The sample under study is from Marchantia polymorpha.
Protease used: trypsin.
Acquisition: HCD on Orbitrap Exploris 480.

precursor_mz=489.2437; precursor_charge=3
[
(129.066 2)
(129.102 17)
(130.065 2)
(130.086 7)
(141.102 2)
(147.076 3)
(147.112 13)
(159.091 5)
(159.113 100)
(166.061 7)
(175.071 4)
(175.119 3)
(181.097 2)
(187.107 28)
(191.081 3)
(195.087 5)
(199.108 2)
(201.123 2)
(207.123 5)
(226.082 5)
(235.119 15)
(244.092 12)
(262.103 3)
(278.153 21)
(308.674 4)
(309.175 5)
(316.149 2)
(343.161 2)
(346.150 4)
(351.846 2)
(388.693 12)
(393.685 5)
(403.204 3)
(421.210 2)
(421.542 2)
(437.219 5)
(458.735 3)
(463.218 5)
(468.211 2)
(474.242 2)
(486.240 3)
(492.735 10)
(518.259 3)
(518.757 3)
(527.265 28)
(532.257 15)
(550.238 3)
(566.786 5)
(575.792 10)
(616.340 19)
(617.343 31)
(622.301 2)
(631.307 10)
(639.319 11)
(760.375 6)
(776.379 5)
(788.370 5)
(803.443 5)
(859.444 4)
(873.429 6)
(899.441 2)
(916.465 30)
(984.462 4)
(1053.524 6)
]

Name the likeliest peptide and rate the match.
SVEPHGVNRPDMK [confident]

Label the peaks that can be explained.
y1-H2O	129.10
y1-NH3	130.09
y1	147.11
a2	159.11
b2	187.11
HG internal	195.09
PH-CO internal	207.12
PH internal	235.12
y2	278.15
b3	316.15
y8++	458.74
y9-H2O++	518.26
y9-NH3++	518.76
y9++	527.27
y10-H2O++	566.79
y10++	575.79
y11-H2O++	631.31
y6	760.38
y7	859.44
y8-NH3	899.44
y8	916.47
y9	1053.52

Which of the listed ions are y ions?
y1, y2, y6, y7, y8, y9 and y10.